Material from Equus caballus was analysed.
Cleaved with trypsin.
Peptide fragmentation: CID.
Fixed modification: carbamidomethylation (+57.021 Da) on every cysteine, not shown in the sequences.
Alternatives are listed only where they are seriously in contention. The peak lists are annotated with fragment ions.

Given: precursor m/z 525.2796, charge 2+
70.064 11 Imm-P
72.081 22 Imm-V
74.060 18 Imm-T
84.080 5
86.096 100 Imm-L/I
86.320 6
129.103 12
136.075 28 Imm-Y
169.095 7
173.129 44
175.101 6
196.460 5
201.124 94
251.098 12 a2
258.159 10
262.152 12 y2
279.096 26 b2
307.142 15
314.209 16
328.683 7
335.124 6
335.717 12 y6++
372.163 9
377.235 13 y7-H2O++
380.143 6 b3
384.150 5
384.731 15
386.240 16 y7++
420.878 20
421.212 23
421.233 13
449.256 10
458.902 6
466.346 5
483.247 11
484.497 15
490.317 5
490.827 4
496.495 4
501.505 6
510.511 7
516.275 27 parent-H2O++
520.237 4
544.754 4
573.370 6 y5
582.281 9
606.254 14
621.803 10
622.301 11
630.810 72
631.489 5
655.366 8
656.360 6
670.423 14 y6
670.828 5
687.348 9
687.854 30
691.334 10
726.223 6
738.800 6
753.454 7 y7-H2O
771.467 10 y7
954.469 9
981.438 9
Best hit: YDTPVLVSR (prob. 90%)
Monoisotopic mass: 1048.5553 Da | Explained intensity: 35% | Cleavages seen: 4 of 8 | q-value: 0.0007 | Source protein: Axonemal dynein light intermediate polypeptide 1 (DNALI1, F7DKP4) | Protein's organism: Equus caballus | Measured neutral mass: 1048.545 Da | Order not shown by the fragments: Y1-D2, V5-V7, S8-R9